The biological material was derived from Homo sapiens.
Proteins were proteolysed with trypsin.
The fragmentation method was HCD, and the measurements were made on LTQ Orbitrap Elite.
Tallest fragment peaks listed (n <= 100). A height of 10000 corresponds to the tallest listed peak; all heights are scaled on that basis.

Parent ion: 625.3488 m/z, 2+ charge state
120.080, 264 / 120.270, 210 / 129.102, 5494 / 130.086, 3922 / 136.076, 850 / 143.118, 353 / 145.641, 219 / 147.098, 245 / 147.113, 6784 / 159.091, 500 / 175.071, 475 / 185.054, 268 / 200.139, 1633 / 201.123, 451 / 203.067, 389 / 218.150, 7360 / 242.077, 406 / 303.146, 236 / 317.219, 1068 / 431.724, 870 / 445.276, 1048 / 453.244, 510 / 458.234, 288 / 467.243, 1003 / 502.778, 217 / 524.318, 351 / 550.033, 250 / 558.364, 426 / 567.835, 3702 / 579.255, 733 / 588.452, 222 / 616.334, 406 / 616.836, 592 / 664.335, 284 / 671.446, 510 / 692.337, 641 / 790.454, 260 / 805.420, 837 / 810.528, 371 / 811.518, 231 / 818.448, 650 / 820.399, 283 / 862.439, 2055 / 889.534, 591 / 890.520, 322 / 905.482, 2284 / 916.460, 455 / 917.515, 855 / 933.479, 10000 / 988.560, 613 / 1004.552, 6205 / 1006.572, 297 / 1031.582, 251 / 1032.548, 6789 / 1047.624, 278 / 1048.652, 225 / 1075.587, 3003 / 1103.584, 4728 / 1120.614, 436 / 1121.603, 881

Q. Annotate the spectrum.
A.
m/z 147.113: y(1) +K
m/z 218.150: y(2) +A
m/z 317.219: y(3) +V
m/z 445.276: y(5) +GA
m/z 558.364: y(6) +L
m/z 671.446: y(7) +I
m/z 1047.624: y(10) +GYR
m/z 524.318: y(10)++
m/z 567.835: y(11)++ +S
m/z 203.067: b(2) +DS
m/z 579.255: b(5) +GYR
m/z 692.337: b(6) +I
m/z 805.420: b(7) +L
m/z 862.439: b(8) +G
m/z 431.724: b(8)++
m/z 933.479: b(9) +A
m/z 467.243: b(9)++
m/z 1032.548: b(10) +V
m/z 1103.584: b(11) +A
m/z 129.102: y(1)-H2O
m/z 130.086: y(1)-NH3
m/z 200.139: y(2)-H2O
m/z 201.123: y(2)-NH3
m/z 185.054: b(2)-H2O
m/z 242.077: b(3)-H2O
m/z 916.460: b(9)-NH3
m/z 458.234: b(9)-H2O++
m/z 175.071: a(2)
m/z 905.482: a(9)
m/z 1004.552: a(10)
m/z 1075.587: a(11)
m/z 616.836: prec-NH3++
m/z 136.076: Y immonium

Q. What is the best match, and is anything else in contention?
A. DSGYRILGAVAK
Match confidence: secure
Lower-ranked matches: none